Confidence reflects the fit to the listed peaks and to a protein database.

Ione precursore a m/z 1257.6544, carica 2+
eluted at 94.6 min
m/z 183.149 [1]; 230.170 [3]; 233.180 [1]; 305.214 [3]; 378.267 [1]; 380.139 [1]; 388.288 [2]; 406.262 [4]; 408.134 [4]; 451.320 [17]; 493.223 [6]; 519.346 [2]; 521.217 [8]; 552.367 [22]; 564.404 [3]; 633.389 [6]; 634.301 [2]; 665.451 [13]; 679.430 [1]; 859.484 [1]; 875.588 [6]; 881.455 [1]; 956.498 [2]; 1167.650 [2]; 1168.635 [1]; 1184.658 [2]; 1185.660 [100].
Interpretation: [TMTpro]-TLNPEFNEEFFYDIK[TMTpro]
Chance of being right: 99%
Alternative assignments: nothing close
Modified residues: a TMTpro tag on the N-terminus and a TMTpro tag on K15 | Chemical formula: C106[13C]14H174N20[15N]4O34 | Theoretical neutral mass: 2513.2975 Da | Precursor mass error: -1.3 ppm | Explained intensity: 18% | Protein's organism: Rattus norvegicus
Explained peaks:
451.320 → y1
633.389 → b3
406.262 → b1
564.404 → y2
305.214 → intact tag
519.346 → b2
679.430 → y3
859.484 → b5
378.267 → a1

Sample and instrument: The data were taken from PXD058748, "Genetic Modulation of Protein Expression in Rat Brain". organism=Rattus norvegicus. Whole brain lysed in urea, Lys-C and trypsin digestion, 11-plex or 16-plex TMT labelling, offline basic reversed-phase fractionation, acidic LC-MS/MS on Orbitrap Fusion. Sample details: material: whole brain. Proteins were digested with trypsin. Instrument used: Orbitrap Fusion. Fragmentation used: HCD.